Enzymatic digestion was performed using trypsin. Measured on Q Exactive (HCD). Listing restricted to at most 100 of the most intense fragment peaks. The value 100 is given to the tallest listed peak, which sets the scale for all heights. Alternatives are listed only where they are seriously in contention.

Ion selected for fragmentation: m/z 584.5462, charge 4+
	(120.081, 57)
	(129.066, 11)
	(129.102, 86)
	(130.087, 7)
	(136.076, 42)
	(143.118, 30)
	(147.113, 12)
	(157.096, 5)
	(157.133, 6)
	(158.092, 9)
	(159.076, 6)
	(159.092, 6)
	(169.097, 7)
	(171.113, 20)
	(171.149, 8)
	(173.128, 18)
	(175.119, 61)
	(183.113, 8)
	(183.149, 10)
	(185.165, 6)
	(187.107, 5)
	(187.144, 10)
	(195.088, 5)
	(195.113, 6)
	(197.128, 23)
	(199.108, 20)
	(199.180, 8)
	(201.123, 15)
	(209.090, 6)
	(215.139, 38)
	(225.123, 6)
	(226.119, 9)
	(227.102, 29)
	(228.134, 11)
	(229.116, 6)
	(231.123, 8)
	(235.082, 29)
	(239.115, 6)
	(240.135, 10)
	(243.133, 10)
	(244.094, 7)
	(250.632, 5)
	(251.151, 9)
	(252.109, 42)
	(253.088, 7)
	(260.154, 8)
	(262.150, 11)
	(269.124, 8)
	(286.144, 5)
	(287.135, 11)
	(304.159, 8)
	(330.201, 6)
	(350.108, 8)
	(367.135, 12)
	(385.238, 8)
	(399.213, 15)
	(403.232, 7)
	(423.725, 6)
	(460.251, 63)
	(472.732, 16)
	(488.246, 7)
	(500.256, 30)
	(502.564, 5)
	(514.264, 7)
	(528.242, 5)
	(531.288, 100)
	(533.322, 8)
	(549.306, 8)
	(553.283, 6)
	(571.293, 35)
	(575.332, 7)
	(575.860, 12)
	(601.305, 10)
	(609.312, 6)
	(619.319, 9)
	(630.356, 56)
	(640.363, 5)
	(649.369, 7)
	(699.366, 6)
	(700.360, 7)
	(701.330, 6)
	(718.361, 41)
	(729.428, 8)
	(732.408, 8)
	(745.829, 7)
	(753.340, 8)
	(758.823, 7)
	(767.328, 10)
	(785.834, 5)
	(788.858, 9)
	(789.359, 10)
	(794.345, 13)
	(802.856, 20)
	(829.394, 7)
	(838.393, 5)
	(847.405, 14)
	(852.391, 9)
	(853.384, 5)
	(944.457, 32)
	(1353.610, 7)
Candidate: EIEKHLNEVGLEPEFATHSR
Assignment confidence: very likely
Theoretical neutral mass: 2334.1604 Da
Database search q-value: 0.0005
Measured neutral mass: 2334.156 Da
Residues whose order the peaks leave open: E1-I2, E3-E12
Identified fragments: [(120.081, "Imm-F"), (158.092, "y(1)-NH3+"), (175.119, "y(1)+"), (215.139, "a(2)+"), (225.123, "b(2)-H2O+"), (243.133, "b(2)+"), (250.632, "y(4)++"), (262.150, "y(2)+"), (399.213, "y(3)+"), (423.725, "b(7)-H2O++"), (472.732, "y(8)++"), (488.246, "b(8)-H2O++"), (500.256, "y(4)+"), (528.242, "y(9)-H2O++"), (553.283, "y(5)-H2O+"), (571.293, "y(5)+"), (619.319, "b(5)-H2O+"), (701.330, "y(6)-NH3+"), (718.361, "y(6)+"), (732.408, "b(6)-H2O+"), (829.394, "y(7)-H2O+"), (847.405, "y(7)+"), (944.457, "y(8)+")]